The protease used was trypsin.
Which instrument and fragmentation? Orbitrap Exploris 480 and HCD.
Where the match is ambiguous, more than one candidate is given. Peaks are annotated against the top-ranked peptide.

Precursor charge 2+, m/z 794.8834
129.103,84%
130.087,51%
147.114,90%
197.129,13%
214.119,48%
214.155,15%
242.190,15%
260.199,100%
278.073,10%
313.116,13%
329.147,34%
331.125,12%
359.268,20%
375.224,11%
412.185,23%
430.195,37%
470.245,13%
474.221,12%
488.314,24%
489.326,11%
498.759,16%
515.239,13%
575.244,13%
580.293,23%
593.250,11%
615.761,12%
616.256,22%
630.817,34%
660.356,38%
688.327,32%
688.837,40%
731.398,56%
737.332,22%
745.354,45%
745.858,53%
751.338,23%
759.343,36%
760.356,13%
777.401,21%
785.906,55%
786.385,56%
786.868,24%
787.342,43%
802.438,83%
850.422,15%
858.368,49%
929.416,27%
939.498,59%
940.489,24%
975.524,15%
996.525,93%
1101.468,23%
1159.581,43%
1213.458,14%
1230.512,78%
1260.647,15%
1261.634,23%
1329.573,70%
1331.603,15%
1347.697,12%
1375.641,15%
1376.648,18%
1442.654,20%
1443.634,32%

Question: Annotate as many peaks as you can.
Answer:
y1 +K	147.114
y2 +L	260.199
y3 +V	359.268
y4 +E	488.314
y6 +GD	660.356
y7 +A	731.398
y8 +A	802.438
y9 +H	939.498
y9^2	470.245
y10 +G	996.525
y10^2	498.759
y11 +Y	1159.581
y11^2	580.293
y12^2 +T	630.817
y13 +D	1375.641
y13^2	688.327
y14^2 +N	745.354
b2 +VN	214.119
b3 +D	329.147
b4 +T	430.195
b5 +Y	593.250
b7 +GH	787.342
b8 +A	858.368
b9 +A	929.416
b11 +GD	1101.468
b12 +E	1230.512
b12^2	615.761
b13 +V	1329.573
b14 +L	1442.654
y1-H2O	129.103
y1-NH3	130.087
y2-H2O	242.190
b4-H2O	412.185
b5-H2O	575.244
b12-NH3	1213.458
a7	759.343
precursor-NH3^2	786.385
internal NDT-H2O	313.116
internal NDT	331.125
y14^2 M+1	745.858
y13 M+1	1376.648

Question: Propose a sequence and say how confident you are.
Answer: VNDTYGHAAGDEVLK, probability 90%